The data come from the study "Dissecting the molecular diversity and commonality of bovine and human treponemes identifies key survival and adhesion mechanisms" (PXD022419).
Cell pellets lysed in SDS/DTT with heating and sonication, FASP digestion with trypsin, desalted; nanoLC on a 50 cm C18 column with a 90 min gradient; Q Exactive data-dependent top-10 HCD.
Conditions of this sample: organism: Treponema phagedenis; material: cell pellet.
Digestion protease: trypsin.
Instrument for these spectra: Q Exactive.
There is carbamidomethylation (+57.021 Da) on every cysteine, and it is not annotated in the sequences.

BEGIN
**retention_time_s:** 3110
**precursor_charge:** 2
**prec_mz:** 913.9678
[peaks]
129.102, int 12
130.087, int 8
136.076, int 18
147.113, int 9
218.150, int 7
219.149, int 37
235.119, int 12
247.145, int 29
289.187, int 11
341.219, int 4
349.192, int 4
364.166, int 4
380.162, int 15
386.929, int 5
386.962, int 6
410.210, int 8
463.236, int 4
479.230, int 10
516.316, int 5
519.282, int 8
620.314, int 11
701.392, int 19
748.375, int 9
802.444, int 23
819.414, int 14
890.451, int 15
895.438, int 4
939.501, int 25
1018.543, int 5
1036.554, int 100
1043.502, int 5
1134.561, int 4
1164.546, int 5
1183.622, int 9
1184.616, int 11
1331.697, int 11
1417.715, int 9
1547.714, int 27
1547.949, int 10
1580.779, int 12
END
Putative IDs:
- FVYSFFPHTGQVQAAK, 99%
Modified residues: none | Precursor mass error: +3.2 ppm | Share of listed intensity explained: 72% | Cleavages seen: 11 of 15 | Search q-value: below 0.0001 | Measured neutral mass: 1825.921 Da | Order not fixed by the main ion series: F1-V2, S4-F5, G10-Q11, V12-Q13
Identified fragments: y1-H2O at 129.102, y1-NH3 at 130.087, Y immonium at 136.076, y1 at 147.113, y2 at 218.150, a2 at 219.149, int PH at 235.119, b2 at 247.145, y3 at 289.187, b3 at 410.210, b4-H2O at 479.230, y5 at 516.316, int PHTGQV at 620.314, y7 at 701.392, y8 at 802.444, y9 at 939.501, y10-H2O at 1018.543, y10 at 1036.554, y11 at 1183.622, y11 13C at 1184.616, y13 at 1417.715, y14 at 1580.779